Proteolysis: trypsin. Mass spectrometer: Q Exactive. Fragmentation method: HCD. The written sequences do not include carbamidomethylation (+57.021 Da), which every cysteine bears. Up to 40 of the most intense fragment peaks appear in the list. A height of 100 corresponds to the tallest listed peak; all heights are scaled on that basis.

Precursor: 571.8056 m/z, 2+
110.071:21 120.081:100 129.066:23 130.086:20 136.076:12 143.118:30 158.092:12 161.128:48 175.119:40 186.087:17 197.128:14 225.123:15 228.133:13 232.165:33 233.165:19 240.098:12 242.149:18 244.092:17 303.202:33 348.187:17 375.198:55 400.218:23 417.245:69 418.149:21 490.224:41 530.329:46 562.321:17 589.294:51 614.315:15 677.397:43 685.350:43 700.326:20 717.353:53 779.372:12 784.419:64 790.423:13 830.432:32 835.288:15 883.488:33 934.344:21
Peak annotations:
y3 +NSK 348.19
y5 +TI 562.32
y7 +DL 790.42
b2 +[Gln->pyro-Glu]-QI 225.12
y1-NH3 130.09
a2 197.13
Candidate sequences:
* [Gln->pyro-Glu]-QIGADLTINSK (prob. 90%)
Theoretical neutral mass: 1141.5979 Da; Bond coverage: 4 of 10; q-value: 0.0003; Neutral mass: 1141.597 Da; Order taken from the database: Q1-I2, G3-A4, D5-L6, T7-I8, N9-K11